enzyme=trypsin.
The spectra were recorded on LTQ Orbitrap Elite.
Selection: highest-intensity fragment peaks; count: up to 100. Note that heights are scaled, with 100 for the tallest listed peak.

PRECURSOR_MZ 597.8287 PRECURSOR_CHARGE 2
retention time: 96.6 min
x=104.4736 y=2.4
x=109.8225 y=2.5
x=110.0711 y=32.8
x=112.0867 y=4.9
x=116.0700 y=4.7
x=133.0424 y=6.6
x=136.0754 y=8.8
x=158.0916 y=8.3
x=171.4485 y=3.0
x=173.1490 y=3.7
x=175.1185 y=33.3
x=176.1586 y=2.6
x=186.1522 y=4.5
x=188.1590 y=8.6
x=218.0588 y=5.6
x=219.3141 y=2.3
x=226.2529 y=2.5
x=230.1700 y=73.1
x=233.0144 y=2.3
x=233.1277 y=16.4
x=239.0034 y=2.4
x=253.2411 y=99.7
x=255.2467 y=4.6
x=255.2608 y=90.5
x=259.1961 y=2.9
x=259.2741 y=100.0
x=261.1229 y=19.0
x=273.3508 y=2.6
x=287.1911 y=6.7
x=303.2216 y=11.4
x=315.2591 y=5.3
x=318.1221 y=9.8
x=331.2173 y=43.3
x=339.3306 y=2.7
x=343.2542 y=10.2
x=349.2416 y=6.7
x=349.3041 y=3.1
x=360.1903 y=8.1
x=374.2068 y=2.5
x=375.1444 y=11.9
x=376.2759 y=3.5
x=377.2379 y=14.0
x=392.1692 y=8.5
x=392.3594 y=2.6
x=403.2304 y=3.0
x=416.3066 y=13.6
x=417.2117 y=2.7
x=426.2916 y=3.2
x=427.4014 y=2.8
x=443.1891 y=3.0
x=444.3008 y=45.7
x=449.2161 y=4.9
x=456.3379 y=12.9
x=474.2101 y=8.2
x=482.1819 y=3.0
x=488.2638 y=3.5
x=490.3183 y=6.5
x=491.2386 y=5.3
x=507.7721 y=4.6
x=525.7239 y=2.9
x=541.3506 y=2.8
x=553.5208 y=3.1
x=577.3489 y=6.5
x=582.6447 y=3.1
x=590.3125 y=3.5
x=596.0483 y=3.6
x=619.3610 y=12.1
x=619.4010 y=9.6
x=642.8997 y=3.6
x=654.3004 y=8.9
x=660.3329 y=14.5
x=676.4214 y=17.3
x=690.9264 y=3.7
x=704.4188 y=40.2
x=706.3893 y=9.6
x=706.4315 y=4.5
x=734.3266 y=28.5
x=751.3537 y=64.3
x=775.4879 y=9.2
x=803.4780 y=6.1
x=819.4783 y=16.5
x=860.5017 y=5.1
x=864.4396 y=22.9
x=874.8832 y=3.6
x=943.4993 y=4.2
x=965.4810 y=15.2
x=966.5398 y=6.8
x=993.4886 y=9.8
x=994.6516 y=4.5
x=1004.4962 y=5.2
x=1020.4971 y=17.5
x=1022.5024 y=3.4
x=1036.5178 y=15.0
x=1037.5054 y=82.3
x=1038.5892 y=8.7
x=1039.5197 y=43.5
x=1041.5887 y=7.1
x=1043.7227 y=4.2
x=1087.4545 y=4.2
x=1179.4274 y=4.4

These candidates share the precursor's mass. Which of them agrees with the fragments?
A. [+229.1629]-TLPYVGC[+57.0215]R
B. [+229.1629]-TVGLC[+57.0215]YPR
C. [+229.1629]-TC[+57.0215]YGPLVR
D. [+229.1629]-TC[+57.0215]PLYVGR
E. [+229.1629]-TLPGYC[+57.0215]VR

Candidate A. The number of matched b and y ions is 12 for A, 3 for B, 6 for C, 4 for D and 7 for E.

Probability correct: 0.99
Peak labels:
112.0867: imm R-NH3
133.0424: imm C(cam)
136.0754: imm Y
158.0916: y1-NH3+
175.1185: y1+
230.1700: tag ion
303.2216: a1+
318.1221: y2-NH3+
331.2173: b1+
360.1903: internal PYV
374.2068: internal LPY
375.1444: y3-NH3+
392.1692: y3+
416.3066: a2+
417.2117: internal PYVG
426.2916: b2-H2O+
444.3008: b2+
474.2101: y4-NH3+
491.2386: y4+
541.3506: b3+
654.3004: y5+
676.4214: a4+
704.4188: b4+
734.3266: y6-NH3+
751.3537: y6+
775.4879: a5+
803.4780: b5+
860.5017: b6+
864.4396: y7+